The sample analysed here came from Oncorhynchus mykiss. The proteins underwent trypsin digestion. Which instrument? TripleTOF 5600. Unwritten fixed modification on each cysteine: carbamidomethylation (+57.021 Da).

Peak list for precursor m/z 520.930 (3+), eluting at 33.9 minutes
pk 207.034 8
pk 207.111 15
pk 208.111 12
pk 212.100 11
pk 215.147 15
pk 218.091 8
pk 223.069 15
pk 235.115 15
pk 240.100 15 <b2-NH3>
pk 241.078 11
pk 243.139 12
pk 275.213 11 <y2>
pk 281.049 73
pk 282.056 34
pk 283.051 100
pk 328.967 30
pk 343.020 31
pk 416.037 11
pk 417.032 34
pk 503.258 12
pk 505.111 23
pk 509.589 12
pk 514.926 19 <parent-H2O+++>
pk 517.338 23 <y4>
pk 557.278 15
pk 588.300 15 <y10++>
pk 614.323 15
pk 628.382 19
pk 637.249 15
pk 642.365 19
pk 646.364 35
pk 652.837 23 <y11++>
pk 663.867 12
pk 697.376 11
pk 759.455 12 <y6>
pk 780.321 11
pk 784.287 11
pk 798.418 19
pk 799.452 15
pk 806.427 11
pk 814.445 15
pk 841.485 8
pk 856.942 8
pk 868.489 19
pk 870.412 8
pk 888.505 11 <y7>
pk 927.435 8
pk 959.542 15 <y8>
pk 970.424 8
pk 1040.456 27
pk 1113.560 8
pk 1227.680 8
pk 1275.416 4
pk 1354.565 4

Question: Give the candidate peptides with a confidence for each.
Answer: QQESEAELEELKK - 99%

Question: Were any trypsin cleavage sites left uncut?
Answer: Yes, 1; the enzyme did not cut after K12.

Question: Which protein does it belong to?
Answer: Caldesmon 1b (GSONMT00008541001, A0A060YIA7), residues 416 to 428; the same sequence is also encoded elsewhere (other genes: 2).

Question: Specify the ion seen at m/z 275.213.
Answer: What appears at m/z 275.213 is y2, namely the last 2 residues (KK), charge 1+.